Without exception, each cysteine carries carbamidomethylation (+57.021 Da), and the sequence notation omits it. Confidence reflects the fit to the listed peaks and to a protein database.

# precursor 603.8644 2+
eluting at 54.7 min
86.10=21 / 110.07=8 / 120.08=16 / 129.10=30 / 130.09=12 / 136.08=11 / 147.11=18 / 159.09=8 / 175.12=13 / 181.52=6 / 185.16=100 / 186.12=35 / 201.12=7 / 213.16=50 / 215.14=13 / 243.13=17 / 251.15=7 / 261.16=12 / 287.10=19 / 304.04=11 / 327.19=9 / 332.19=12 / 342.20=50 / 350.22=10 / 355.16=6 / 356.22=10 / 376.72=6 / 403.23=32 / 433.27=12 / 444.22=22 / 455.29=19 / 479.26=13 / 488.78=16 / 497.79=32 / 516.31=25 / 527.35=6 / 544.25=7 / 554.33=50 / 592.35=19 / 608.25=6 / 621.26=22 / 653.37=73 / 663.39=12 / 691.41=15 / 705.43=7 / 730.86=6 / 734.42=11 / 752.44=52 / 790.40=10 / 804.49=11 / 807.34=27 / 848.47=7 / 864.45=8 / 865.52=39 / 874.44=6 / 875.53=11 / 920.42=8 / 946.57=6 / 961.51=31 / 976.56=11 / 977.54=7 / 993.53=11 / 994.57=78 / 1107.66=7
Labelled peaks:
147.11 y1 +K
261.16 y2 +N
332.19 y3 +A
403.23 y4 +A
516.31 y5 +I
653.37 y6 +H
327.19 y6^2
752.44 y7 +V
376.72 y7^2
865.52 y8 +L
433.27 y8^2
994.57 y9 +E
497.79 y9^2
1107.66 y10 +L
554.33 y10^2
213.16 b2 +VL
342.20 b3 +E
455.29 b4 +L
691.41 b6 +VH
804.49 b7 +I
946.57 b9 +AA
129.10 y1-18
130.09 y1-17
976.56 y9-18
977.54 y9-17
488.78 y9-18^2
185.16 a2
215.14 int(LE-28)
243.13 int(LE)
251.15 int(HI)
350.22 int(LVH)
356.22 int(LEL)
479.26 int(ELVH)
86.10 L/I immonium
110.07 H immonium
Sequence: VLELVHIAANK (high, 99%)
PTMs: none
Bonds covered: 10 of 10
Precursor neutral mass: 1205.714 Da

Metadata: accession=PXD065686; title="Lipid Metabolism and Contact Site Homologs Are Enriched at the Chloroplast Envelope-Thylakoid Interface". The sample was prepared from Lathyrus oleraceus. Sample conditions: material: chloroplast membrane fraction; extract: sucrose gradient membrane fraction, in-gel tryptic digest. Cleaved with trypsin. For these measurements the instrument was Orbitrap Eclipse.